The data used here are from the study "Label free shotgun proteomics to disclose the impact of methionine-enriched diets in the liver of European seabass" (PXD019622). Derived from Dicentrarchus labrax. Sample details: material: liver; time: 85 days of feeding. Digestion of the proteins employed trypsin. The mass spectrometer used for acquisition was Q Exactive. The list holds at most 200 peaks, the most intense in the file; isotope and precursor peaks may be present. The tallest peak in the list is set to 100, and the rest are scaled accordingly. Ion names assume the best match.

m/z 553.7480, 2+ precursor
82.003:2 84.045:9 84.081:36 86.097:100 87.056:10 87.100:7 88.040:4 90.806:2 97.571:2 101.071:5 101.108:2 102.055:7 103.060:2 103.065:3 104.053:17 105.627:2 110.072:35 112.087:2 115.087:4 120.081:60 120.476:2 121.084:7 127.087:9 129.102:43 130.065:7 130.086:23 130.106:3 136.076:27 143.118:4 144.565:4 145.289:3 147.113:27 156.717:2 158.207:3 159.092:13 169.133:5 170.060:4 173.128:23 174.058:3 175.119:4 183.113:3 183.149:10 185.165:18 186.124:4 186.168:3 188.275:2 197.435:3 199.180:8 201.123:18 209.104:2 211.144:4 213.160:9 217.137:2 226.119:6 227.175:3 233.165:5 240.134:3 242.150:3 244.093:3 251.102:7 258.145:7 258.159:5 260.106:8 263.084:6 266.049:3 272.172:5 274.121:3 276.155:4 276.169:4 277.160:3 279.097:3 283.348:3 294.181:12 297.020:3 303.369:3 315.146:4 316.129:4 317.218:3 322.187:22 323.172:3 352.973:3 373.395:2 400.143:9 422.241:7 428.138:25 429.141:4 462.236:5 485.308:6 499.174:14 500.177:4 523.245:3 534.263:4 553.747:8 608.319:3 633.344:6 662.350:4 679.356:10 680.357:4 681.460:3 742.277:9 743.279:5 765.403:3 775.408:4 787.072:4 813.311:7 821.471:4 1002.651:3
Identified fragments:
147.113 → y1+ +K
294.181 → y2+ +F
422.241 → y4+ +GA
608.319 → y5+ +W
679.356 → y6+ +A
428.138 → b3+ +C[Pyro-carbamidomethyl]FH
499.174 → b4+ +A
742.277 → b6+ +WG
813.311 → b7+ +A
129.102 → y1-H2O+
130.086 → y1-NH3+
276.169 → y2-H2O+
263.084 → a2+
400.143 → a3+
553.747 → precursor++
315.146 → AWG internal
84.081 → immonium K-NH3
101.108 → immonium K
110.072 → immonium H
120.081 → immonium F
159.092 → immonium W
121.084 → immonium F 13C
130.106 → y1-H2O+ 13C
429.141 → b3+ 13C
500.177 → b4+ 13C
680.357 → y6+ 13C
743.279 → b6+ 13C
Assignment: C[Pyro-carbamidomethyl]FHAWGAFK
ID confidence: 70%
Not ruled out: nothing close
Observed mass: 1105.481 Da